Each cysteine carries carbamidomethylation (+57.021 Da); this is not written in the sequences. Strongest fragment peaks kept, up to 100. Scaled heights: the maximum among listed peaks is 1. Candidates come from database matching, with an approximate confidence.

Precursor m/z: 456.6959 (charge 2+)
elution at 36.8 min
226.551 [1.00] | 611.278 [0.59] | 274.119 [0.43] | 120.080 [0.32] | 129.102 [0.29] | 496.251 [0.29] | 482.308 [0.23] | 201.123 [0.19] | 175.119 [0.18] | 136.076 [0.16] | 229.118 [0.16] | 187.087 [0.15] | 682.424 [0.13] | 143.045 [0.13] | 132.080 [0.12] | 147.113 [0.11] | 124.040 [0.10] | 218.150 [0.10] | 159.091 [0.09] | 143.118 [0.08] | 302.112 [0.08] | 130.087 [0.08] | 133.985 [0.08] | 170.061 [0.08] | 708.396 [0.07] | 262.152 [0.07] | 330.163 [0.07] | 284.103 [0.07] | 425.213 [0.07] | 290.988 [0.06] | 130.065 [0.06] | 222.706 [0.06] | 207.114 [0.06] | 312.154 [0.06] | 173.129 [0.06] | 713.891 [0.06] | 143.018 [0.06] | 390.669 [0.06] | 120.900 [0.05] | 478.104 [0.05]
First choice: DWDAYSR - 99%
Modified residues: none; Calculated mass: 911.3773 Da; Measured neutral mass: 911.377 Da; Order not fixed by the main ion series: D1-W2
Fragment annotation: {"y5": 611.278, "a2": 274.119, "y4": 496.251, "y1": 175.119, "Imm-Y": 136.076, "Imm-W": 159.091, "b2": 302.112, "y2": 262.152, "b2-H2O": 284.103, "y3": 425.213, "y6-NH3²⁺": 390.669}

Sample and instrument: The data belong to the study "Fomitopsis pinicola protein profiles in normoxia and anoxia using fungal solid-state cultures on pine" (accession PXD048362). The sample was sourced from Fomitopsis pinicola. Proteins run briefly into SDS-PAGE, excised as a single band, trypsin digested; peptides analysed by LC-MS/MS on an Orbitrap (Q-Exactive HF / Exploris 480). Proteins were digested with trypsin. These spectra were measured on Orbitrap Exploris 480.